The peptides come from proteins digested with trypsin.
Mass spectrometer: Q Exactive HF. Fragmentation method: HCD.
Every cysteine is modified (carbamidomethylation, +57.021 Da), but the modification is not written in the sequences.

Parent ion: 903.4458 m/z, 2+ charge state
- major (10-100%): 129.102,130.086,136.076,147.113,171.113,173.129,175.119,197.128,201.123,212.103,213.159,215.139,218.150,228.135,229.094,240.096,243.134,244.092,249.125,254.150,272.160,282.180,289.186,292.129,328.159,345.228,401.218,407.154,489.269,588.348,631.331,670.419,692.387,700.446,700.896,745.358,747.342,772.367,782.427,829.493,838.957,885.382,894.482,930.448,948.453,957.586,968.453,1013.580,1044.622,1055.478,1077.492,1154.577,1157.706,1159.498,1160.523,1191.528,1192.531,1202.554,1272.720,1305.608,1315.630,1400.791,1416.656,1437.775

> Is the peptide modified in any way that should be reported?
No.

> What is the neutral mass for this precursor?
1804.877 Da, where the mass equals 2 times (m/z − 1.00728).

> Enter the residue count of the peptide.
The peptide has 16 residues.

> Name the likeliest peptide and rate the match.
KFNTLFSGMQYAEAAK (99%)

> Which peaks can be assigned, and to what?
y1-H2O = 129.102, immonium Y = 136.076, y11 = 1202.554, y1 = 147.113, y2 = 218.150, y2-NH3 = 201.123, y10 = 1055.478, y3-NH3 = 272.160, y1-NH3 = 130.086, int(FSG) = 292.129, y9 = 968.453, y12 = 1315.630, y3 = 289.186, y13 = 1416.656, b10 = 1154.577, y5 = 489.269

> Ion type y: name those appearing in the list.
y1, y2, y3, y5, y9, y10, y11, y12 and y13.